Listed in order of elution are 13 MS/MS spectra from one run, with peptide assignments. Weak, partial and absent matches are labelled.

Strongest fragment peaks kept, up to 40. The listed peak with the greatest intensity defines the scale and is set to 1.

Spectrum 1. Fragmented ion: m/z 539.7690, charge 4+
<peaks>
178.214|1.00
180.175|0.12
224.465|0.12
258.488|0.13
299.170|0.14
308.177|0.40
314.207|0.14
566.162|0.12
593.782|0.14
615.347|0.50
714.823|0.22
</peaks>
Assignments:
| m/z | ion |
|---|---|
| 615.347 | y5+ |
| 308.177 | y5++ |
| 714.823 | b11++ |
| 299.170 | y5-H2O++ |
Best match: K(gg)ETKPEPMEEDLPENKK
ID confidence: 40%
Lower-ranked matches: KETK(gg)PEPMEEDLPENKK [20%]
Localization is not certain.

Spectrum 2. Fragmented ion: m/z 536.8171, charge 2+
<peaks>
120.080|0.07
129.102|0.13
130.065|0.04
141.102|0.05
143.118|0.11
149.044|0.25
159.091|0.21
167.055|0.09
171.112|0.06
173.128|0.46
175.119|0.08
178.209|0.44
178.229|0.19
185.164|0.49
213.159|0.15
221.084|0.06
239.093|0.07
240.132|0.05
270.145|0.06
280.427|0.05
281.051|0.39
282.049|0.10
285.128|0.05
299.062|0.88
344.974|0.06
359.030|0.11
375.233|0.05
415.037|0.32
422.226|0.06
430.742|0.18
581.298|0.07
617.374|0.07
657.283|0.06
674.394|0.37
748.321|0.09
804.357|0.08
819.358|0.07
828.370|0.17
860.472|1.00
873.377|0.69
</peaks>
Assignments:
| m/z | ion |
|---|---|
| 860.472 | y6+ |
| 185.164 | a2+ |
| 674.394 | y5+ |
| 159.091 | W immonium |
| 430.742 | y6++ |
| 213.159 | b2+ |
| 175.119 | y1+ |
| 617.374 | y4+ |
| 422.226 | y6-NH3++ |
| 375.233 | y3+ |
Best match: VIWGK(gg)VTR
ID confidence: 99%

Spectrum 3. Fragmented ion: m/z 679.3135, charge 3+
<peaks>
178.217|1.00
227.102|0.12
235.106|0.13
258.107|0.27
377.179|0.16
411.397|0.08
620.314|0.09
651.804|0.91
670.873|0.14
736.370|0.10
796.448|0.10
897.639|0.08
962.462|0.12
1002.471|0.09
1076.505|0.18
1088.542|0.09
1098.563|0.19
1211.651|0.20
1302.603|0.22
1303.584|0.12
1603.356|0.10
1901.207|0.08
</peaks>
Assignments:
| m/z | ion |
|---|---|
| 651.804 | y11++ |
| 258.107 | b3+ |
| 1302.603 | y11+ |
| 1076.505 | y9+ |
| 962.462 | y7+ |
| 227.102 | int. EP |
| 736.370 | y5+ |
Best match: AADFLSEPEGGPEM(ox)AK(gg)EK
ID confidence: 85%

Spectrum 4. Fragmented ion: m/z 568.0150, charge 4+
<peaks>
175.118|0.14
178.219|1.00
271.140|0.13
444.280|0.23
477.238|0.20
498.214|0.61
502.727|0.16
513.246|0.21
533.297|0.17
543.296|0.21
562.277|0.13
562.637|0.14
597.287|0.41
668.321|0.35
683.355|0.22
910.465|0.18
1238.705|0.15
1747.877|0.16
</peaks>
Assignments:
| m/z | ion |
|---|---|
| 498.214 | y3+ |
| 597.287 | y4+ |
| 668.321 | y5+ |
| 683.355 | b6+ |
| 513.246 | y7++ |
| 910.465 | y6+ |
| 175.118 | y1+ |
Best match: IVHAFDM(ox)EDLGDK(gg)AVYC(cam)R
ID confidence: 90%

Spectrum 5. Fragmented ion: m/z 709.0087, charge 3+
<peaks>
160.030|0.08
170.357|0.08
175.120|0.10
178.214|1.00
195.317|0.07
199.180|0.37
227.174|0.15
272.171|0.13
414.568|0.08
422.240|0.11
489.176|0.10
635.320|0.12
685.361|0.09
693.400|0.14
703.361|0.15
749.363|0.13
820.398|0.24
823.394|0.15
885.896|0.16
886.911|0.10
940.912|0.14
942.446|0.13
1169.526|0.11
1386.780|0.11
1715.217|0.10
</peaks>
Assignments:
| m/z | ion |
|---|---|
| 199.180 | a2+ |
| 820.398 | y7+ |
| 885.896 | y14++ |
| 227.174 | b2+ |
| 940.912 | y15-H2O++ |
| 749.363 | y6+ |
| 635.320 | y5+ |
| 175.120 | y1+ |
| 685.361 | y6-CH4SO+ |
Best match: LLQM(ox)K(gg)EEATMANEALM(ox)R
ID confidence: 50%
Lower-ranked matches: LLQMK(gg)EEATM(ox)ANEALM(ox)R [40%]
Localization is not certain.

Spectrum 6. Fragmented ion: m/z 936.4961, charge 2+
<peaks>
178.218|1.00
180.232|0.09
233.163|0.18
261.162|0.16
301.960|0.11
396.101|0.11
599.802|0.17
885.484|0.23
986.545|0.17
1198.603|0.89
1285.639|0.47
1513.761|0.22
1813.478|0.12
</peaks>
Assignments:
| m/z | ion |
|---|---|
| 1198.603 | y9+ |
| 1285.639 | y10+ |
| 885.484 | y6+ |
| 233.163 | a2+ |
| 986.545 | y7+ |
| 599.802 | y9++ |
| 261.162 | b2+ |
Best match: IFVGGLSPDTPEEK(gg)IR
ID confidence: 90%

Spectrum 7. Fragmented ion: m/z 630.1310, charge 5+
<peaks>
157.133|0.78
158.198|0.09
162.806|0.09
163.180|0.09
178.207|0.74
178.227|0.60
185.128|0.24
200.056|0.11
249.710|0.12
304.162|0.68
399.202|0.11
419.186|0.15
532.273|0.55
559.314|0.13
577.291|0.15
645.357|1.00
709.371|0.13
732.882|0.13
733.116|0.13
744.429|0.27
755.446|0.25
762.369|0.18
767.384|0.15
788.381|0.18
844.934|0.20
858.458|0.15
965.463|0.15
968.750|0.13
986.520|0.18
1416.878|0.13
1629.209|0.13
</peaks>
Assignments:
| m/z | ion |
|---|---|
| 645.357 | y5+ |
| 157.133 | a2+ |
| 304.162 | y2+ |
| 532.273 | y4+ |
| 744.429 | y6+ |
| 185.128 | b2+ |
| 858.458 | y7+ |
| 419.186 | y3+ |
Best match: AIQFLHQDSPSLIHGDIK(gg)SSNVLLDER
ID confidence: 90%

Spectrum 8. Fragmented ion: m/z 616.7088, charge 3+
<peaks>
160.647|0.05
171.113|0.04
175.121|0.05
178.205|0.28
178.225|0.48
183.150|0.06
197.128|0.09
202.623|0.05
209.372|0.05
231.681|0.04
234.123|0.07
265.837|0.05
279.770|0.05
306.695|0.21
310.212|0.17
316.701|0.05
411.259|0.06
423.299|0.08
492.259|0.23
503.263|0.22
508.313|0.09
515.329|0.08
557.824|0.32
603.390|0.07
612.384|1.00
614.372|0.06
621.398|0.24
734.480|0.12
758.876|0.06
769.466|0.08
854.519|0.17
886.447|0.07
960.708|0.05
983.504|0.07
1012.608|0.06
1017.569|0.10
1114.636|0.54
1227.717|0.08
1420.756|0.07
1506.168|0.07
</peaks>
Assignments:
| m/z | ion |
|---|---|
| 612.384 | y5+ |
| 1114.636 | y8+ |
| 557.824 | y8++ |
| 621.398 | b6+ |
| 503.263 | int. PYK(gg) |
| 306.695 | y5++ |
| 854.519 | y6+ |
| 310.212 | int. PVL |
| 734.480 | b7+ |
| 508.313 | b5+ |
| 197.128 | int. PV |
| 515.329 | y4+ |
| 1227.717 | y9+ |
| 423.299 | int. PVLL |
| 603.390 | b6-H2O+ |
| 183.150 | a2+ |
| 411.259 | int. TPVL |
| 614.372 | y9++ |
| 175.121 | y1+ |
Best match: LPTPVLLPYK(gg)PQVIR
ID confidence: 99%

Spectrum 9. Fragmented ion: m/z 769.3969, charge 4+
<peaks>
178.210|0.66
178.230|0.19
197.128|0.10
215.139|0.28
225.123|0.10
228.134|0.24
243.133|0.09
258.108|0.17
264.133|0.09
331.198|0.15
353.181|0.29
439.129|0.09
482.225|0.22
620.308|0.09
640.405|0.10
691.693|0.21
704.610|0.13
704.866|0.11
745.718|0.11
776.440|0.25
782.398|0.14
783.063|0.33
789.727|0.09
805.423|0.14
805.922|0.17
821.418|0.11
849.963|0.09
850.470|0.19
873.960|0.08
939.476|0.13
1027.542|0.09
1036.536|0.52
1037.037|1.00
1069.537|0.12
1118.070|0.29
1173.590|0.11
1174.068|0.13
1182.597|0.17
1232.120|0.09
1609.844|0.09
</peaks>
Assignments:
| m/z | ion |
|---|---|
| 1037.037 | y17++ isotope |
| 1036.536 | y17++ |
| 1118.070 | y18++ |
| 353.181 | b3-H2O+ |
| 215.139 | a2+ |
| 482.225 | b4-H2O+ |
| 805.922 | y13++ isotope |
| 1182.597 | b10-NH3+ |
| 331.198 | y3+ |
| 805.423 | y13++ |
| 745.718 | y18+++ |
| 821.418 | y20+++ |
| 1173.590 | y19-NH3++ |
| 225.123 | b2-H2O+ |
| 1027.542 | y17-H2O++ |
| 243.133 | b2+ |
| 620.308 | y6+ |
| 1609.844 | y13+ |
| 873.960 | y14++ |
Best match: ELQELVQYPVEHPDKFLK(gg)FGMTPSK
ID confidence: 45%
Lower-ranked matches: ELQELVQYPVEHPDK(gg)FLKFGMTPSK [40%]
Localization is not certain.

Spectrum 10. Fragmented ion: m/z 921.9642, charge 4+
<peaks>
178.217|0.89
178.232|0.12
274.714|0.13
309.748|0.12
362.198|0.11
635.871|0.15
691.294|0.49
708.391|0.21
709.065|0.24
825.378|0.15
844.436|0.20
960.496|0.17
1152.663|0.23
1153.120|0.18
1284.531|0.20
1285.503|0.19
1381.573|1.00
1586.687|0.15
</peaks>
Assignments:
| m/z | ion |
|---|---|
| 1381.573 | y12+ |
| 691.294 | y12++ |
| 1284.531 | y11+ |
| 844.436 | b8+ |
| 825.378 | y6+ |
Best match: KTSEVDLAK(gg)PLVKFIQQTYPSGGEEQAQYC(cam)R
ID confidence: 30%
Lower-ranked matches: KTSEVDLAKPLVK(gg)FIQQTYPSGGEEQAQYC(cam)R [20%]; K(gg)TSEVDLAKPLVKFIQQTYPSGGEEQAQYC(cam)R [5%]
Localization is not certain.

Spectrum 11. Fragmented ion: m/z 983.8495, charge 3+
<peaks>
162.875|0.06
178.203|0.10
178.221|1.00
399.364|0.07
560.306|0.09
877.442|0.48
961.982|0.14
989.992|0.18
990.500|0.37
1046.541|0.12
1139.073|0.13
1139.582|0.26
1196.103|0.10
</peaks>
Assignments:
| m/z | ion |
|---|---|
| 877.442 | y14++ |
| 990.500 | y17++ isotope |
| 1139.582 | y20++ isotope |
| 989.992 | y17++ |
| 1139.073 | y20++ |
| 1046.541 | y18++ |
| 560.306 | b5+ |
Best match: LFVEALGQIGPAPPLK(gg)VHVDC(cam)MTSQK
ID confidence: 50%
Lower-ranked matches: LFVEALGQIGPAPPLKVHVDC(cam)MTSQK(gg) [10%]
Localization is not certain.

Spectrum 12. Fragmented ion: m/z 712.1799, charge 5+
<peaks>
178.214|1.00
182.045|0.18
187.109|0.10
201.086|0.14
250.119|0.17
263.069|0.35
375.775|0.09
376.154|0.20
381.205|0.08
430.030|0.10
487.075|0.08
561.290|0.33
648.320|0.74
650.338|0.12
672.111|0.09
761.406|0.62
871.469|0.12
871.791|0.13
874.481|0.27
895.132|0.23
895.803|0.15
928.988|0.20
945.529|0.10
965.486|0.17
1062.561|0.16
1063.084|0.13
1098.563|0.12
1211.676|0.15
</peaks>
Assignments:
| m/z | ion |
|---|---|
| 648.320 | y6+ |
| 761.406 | y7+ |
| 263.069 | b2+ |
| 561.290 | y5+ |
| 874.481 | y8+ |
| 895.132 | b23+++ |
| 376.154 | b3+ |
| 201.086 | int. AE |
| 871.469 | b22+++ |
| 945.529 | y9+ |
| 381.205 | y7++ |
Best match: DM(ox)LLANPHELSLLK(gg)ERNPPLAEALLSGDLEK
ID confidence: 60%

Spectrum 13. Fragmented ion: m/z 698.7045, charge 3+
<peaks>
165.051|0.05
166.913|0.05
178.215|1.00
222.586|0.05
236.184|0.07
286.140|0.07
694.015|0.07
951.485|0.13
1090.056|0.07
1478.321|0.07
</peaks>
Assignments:
| m/z | ion |
|---|---|
| 951.485 | y8+ |
| 286.140 | b3+ |
Best match: GDLFGK(gg)ALNLNTDFVSLR
ID confidence: 60%

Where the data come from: The sample comes from Homo sapiens. Experimental condition: strain: HEK293T; material: cells; genotype: mysterin ATPase mutant (K2426A/K2775A) overexpression; extract: K-ε-GG ubiquitin remnant peptide enrichment. The proteins underwent trypsin digestion. The spectra come from Orbitrap Fusion Lumos, and fragmentation was by HCD.